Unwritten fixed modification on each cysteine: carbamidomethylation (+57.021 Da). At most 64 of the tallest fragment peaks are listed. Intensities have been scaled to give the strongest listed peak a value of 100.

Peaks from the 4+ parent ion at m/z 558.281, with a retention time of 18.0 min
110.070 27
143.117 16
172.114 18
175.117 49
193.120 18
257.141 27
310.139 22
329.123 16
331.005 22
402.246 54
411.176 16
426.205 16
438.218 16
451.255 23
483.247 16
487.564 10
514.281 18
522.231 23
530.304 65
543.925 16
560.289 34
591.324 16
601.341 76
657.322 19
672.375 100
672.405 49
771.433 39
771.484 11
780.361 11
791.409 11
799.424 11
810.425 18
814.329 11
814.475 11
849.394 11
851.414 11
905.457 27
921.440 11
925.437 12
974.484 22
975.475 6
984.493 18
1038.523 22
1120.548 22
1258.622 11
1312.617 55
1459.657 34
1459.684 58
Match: HPPDLHLSGTEAGM[Oxidation]VAAQAGVR
Match confidence: 0.90
Runners-up: none close
Modifications: oxidation on M14
Chemical formula: C94H152N30O31S
Calculated monoisotopic mass: 2229.0960 Da
Share of listed intensity explained: 55%
Bond coverage: 10 of 21
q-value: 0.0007
Neutral mass: 2229.095 Da
Peak identities: imm(H) (110.070) | y1 (175.117) | y5-NH3++ (257.141) | int PPD (310.139) | y4 (402.246) | b13+++ (438.218) | y5 (530.304) | b16+++ (543.925) | b5 (560.289) | y6 (601.341) | y7 (672.375) | y8 (771.433) | b7 (810.425) | y10 (975.475) | y21-NH3++ (1038.523) | y13-H2O (1258.622) | b13 (1312.617) | b14 (1459.657)

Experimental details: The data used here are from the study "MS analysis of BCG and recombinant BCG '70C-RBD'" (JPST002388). The study checks expression of a recombinant fusion protein (MPB70 C-terminal region with the SARS-CoV-2 spike receptor-binding domain) in Mycobacterium bovis BCG. Culture filtrate and cell lysate of parental BCG and recombinant BCG 70C-RBD were separated by SDS-PAGE, and bands near 40 and 60 kDa were analysed by LC-MS/MS. Sample details: organism: Mycobacterium bovis BCG; medium: Sauton medium; extract: SDS-PAGE gel band, in-gel trypsin digest. Enzyme used for proteolysis: trypsin. The mass spectrometer was TripleTOF 5600.